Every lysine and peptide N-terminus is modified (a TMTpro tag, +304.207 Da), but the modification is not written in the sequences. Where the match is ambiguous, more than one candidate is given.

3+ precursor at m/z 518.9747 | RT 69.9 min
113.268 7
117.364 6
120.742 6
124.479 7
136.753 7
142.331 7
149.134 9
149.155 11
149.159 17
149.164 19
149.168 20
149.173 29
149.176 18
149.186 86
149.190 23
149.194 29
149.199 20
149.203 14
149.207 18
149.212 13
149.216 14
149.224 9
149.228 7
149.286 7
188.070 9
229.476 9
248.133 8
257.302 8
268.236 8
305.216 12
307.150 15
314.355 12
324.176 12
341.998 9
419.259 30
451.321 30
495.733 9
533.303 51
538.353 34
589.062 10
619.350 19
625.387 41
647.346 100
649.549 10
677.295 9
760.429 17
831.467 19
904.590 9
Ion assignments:
m/z 451.321: y1
m/z 538.353: y2
m/z 625.387: y3
m/z 419.259: b1
m/z 533.303: b2
m/z 647.346: b3
m/z 760.429: b4
m/z 831.467: b5
m/z 619.350: a3
m/z 305.216: intact tag
Candidate sequences: {"NNNLAVSSK": 0.99}
Mods: only the fixed ones
Calculated mass: 1553.9023 Da
Matched intensity: 39%
Bond coverage: 8 of 8
From protein: V-type proton ATPase subunit C 1 (Atp6v1c1, Q9Z1G3)
Residues: 29-37
Precursor neutral mass: 1553.902 Da

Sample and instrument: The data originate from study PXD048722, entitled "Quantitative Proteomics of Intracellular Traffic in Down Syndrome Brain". Sample species: Mus musculus. Experimental condition: strain: Ts65Dn x B6C3F1 offspring; material: cerebral cortex synaptic fraction; extract: Triton-insoluble synaptic fraction. The protease used was trypsin. The instrument used was Orbitrap Fusion.